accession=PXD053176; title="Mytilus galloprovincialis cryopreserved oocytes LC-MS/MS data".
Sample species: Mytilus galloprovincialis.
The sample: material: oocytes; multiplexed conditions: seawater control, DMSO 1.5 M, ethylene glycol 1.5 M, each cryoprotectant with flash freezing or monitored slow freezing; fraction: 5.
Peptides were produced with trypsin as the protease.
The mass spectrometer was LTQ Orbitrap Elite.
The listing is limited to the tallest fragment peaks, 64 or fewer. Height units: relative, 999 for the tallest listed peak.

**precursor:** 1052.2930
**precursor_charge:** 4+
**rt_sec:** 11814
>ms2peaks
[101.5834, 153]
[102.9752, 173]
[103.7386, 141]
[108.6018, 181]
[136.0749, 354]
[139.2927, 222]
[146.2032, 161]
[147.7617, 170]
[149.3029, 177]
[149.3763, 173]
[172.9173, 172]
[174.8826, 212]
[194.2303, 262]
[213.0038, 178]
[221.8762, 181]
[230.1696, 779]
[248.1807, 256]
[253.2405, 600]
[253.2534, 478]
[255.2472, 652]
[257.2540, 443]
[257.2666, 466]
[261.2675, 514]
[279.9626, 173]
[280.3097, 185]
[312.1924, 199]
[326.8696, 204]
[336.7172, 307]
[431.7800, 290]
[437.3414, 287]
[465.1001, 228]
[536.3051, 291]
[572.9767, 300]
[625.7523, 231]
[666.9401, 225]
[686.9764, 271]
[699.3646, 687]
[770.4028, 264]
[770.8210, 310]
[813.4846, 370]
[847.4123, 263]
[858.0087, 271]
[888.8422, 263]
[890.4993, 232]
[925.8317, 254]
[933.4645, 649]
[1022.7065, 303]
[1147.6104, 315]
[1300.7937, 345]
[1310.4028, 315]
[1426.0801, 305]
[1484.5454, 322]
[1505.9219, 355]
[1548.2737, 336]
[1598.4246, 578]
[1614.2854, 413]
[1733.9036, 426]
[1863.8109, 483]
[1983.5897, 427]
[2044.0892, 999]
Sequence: [+229.1629]-EMLNEVK[+229.1629]PLISSEDNEEAMLGVSSLVYAYC[+57.0215]K[+229.1629], probability 60%; alternatively something unlisted, probability 40%
What each peak is: 536.3051 y2; 699.3646 y3; 770.4028 y4; 933.4645 y5; 813.4846 b10++; 2044.0892 b14; 136.0749 immonium Y; 230.1696 intact tag